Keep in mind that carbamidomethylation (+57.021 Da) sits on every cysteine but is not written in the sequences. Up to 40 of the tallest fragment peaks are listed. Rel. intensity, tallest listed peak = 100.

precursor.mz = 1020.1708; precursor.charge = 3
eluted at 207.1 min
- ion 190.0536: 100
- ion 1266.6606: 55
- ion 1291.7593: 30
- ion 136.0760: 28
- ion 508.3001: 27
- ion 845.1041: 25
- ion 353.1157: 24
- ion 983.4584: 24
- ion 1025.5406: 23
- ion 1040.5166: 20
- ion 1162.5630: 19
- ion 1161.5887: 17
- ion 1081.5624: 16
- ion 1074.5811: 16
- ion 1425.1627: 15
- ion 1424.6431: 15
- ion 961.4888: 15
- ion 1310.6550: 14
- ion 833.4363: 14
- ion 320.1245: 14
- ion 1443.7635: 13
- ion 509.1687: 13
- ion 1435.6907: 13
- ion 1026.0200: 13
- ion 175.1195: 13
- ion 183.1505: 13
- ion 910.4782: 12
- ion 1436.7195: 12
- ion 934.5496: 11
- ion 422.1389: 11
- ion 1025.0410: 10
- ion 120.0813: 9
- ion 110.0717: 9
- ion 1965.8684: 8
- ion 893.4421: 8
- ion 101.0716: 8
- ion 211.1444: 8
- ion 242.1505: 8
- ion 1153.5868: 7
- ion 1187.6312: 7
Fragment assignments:
| m/z | ion |
|---|---|
| 101.0716 | immonium Q |
| 110.0717 | immonium H |
| 120.0813 | immonium F |
| 136.0760 | immonium Y |
| 175.1195 | y1 |
| 183.1505 | internal-PL-CO |
| 190.0536 | b1 |
| 211.1444 | internal-PL |
| 353.1157 | b2 |
| 422.1389 | b3-H2O |
| 508.3001 | y4 |
| 509.1687 | b4-H2O |
| 910.4782 | y15 2+ |
| 934.5496 | y8 |
| 1025.0410 | y17 2+ |
| 1025.5406 | y17 2+ isotope |
| 1081.5624 | y18 2+ |
| 1161.5887 | y19 2+ |
| 1266.6606 | y21 2+ |
| 1291.7593 | y11 |
Peptide call: (ac)-M(ox)YSSPLCLTQDEFHPFIEALLPHVR (confidence 90%)
Chemical formula: C139H208N34O40S2 | Calculated mass: 3057.4729 Da | Mass error: +5.8 ppm | Precursor neutral mass: 3057.491 Da | Stretches of unproven order: P5-L6, T9-Q10, D11-H14, P15-I17, E18-L21, P22-V24

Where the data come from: This sample is of Homo sapiens origin. Conditions of this sample: material: prostate tissue (FFPE radical prostatectomy); extract: whole cell protein extract, SAX fractionated; method: Super-SILAC spike-in reference, Q Exactive. Proteins were digested with trypsin. The method of fragmentation was HCD.